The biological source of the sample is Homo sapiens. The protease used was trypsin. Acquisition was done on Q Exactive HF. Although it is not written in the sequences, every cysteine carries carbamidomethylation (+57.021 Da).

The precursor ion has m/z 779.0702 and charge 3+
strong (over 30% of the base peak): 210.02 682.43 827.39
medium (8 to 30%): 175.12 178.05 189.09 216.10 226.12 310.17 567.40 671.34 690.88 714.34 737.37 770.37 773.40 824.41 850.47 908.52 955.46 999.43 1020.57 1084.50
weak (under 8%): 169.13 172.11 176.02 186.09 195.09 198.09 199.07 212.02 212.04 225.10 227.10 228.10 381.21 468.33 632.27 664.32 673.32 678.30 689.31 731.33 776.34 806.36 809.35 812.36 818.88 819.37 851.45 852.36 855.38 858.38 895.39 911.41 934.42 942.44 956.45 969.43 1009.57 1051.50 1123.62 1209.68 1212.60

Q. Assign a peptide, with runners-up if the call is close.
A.
1. RVVIVDPETNKEMSVQEAYK: 99%

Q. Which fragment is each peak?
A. 198.09 is int TN-H2O | 216.10 is int TN | 227.10 is int PE | 310.17 is y2+ | 381.21 is y3+ | 468.33 is b4+ | 567.40 is b5+ | 682.43 is b6+ | 690.88 is b12++ | 714.34 is y12++ | 737.37 is y6+ | 773.40 is parent-NH3+++ | 818.88 is y14-NH3++ | 824.41 is y7+ | 827.39 is y14++ | 908.52 is b8+ | 955.46 is y8+ | 1009.57 is b9+ | 1084.50 is y9+ | 1123.62 is b10+ | 1212.60 is y10+

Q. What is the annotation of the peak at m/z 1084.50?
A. m/z: 1084.50 | Ion: y9+ | Description: the last 9 residues (EMSVQEAYK), charge 1+